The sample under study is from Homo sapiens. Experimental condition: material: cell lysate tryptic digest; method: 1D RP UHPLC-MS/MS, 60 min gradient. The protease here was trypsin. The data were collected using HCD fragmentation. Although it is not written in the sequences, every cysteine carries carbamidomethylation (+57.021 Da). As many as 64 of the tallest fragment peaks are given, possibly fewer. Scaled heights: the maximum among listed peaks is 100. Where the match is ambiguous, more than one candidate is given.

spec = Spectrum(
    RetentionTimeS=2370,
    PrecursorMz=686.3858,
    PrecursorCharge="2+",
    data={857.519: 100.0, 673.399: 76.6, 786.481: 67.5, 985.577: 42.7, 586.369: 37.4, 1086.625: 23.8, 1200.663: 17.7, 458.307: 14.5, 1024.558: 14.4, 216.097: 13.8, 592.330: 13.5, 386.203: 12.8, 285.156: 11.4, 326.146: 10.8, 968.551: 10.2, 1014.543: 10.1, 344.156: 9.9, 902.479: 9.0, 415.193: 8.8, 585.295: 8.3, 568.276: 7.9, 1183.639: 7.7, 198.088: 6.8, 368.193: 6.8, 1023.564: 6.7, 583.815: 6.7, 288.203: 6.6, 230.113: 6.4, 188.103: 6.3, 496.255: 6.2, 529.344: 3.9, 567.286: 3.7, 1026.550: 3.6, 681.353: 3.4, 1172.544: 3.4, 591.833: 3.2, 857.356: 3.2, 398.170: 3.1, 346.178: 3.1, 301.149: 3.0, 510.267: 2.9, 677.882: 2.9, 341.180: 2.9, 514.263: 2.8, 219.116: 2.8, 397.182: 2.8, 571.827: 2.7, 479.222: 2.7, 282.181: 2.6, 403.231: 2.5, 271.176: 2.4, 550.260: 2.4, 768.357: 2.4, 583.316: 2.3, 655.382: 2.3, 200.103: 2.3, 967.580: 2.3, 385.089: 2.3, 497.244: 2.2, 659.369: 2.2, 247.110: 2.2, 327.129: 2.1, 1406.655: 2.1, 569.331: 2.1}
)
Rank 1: AVNTQALSGAGILR as its M+1 isotope (90%)
Modified residues: none
Matched intensity: 83%
Neutral mass: 1370.757 Da (M+1 peak)
Interpreted peaks:
mz,ion
288.20,y2
458.31,y4
529.34,y5
586.37,y6
673.40,y7
786.48,y8
857.52,y9
985.58,y10
1086.63,y11
1200.66,y12
285.16,b3
386.20,b4
514.26,b5
585.30,b6
271.18,y2-NH3
655.38,y7-H2O
968.55,y10-NH3
1183.64,y12-NH3
591.83,y12-H2O++
592.33,y12-NH3++
368.19,b4-H2O
496.26,b5-H2O
567.29,b6-H2O
568.28,b6-NH3
681.35,b7-NH3
188.10,NT-CO internal
198.09,NT-H2O internal
200.10,QA internal
216.10,NT internal
230.11,TQ internal
301.15,TQA internal
326.15,NTQ-H2O internal
344.16,NTQ internal
415.19,NTQA internal